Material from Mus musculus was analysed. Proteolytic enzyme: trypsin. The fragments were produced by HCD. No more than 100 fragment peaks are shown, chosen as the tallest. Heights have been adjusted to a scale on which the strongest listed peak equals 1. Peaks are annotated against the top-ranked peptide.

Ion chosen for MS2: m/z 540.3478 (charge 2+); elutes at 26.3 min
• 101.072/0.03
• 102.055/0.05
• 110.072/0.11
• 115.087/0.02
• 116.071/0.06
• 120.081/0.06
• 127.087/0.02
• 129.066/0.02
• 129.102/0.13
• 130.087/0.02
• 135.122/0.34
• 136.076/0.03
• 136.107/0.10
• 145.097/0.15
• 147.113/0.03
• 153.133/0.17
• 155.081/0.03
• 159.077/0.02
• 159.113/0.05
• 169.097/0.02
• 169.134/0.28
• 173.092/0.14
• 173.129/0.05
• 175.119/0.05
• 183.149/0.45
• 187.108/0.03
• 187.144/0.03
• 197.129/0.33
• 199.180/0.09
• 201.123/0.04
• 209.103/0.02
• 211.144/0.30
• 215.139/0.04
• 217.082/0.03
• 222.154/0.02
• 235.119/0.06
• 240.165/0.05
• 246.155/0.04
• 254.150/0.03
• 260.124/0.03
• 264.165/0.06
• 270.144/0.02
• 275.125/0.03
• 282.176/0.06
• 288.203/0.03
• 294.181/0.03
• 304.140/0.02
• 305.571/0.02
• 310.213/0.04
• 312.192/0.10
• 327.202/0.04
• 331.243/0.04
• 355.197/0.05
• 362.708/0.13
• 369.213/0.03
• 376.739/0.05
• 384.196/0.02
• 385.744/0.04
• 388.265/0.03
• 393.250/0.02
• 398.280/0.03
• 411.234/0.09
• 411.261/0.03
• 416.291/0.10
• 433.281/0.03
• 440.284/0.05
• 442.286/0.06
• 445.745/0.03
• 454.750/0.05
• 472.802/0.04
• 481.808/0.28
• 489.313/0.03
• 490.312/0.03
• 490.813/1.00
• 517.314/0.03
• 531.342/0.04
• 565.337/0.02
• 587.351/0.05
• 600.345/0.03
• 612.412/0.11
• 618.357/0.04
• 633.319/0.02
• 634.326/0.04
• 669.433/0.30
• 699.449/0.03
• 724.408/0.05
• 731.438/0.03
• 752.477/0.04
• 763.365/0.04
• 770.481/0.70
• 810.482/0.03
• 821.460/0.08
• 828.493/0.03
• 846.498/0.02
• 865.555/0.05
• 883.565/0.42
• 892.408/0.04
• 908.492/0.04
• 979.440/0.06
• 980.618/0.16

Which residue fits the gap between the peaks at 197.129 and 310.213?
The difference is 113.084, which corresponds to leucine or isoleucine (L/I), residue mass 113.084.

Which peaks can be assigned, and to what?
{"153.13": "y1+ +K[+6.0201]", "282.18": "y2+ +E", "416.29": "y3+ +K[+6.0201]", "612.41": "y5+ +PV", "669.43": "y6+ +G", "770.48": "y7+ +T", "385.74": "y7++", "883.57": "y8+ +L", "442.29": "y8++", "980.62": "y9+ +P", "490.81": "y9++", "197.13": "b2+ +VP", "310.21": "b3+ +L", "411.26": "b4+ +T", "565.34": "b6+ +GP", "135.12": "y1-H2O+", "136.11": "y1-NH3+", "264.17": "y2-H2O+", "398.28": "y3-H2O+", "752.48": "y7-H2O+", "376.74": "y7-H2O++", "865.56": "y8-H2O+", "433.28": "y8-H2O++", "481.81": "y9-H2O++", "393.25": "b4-H2O+", "169.13": "a2+", "531.34": "precursor-H2O++", "127.09": "internal GP-CO", "155.08": "internal GP", "159.08": "internal TG", "183.15": "internal PL-CO", "187.14": "internal LT-CO", "211.14": "internal PL", "215.14": "internal LT", "254.15": "internal GPV", "294.18": "internal PLT-H2O", "312.19": "internal PLT", "331.24": "internal PVK[+6.0201]", "355.20": "internal TGPV", "369.21": "internal PLTG", "388.27": "internal GPVK[+6.0201]", "102.06": "E immonium"}

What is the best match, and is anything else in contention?
1) VPLTGPVK[+6.0201]EK[+6.0201] (99%)

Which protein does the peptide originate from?
Sarcoplasmic/endoplasmic reticulum calcium ATPase 1 (Atp2a1, Q8R429), residues 535 to 544.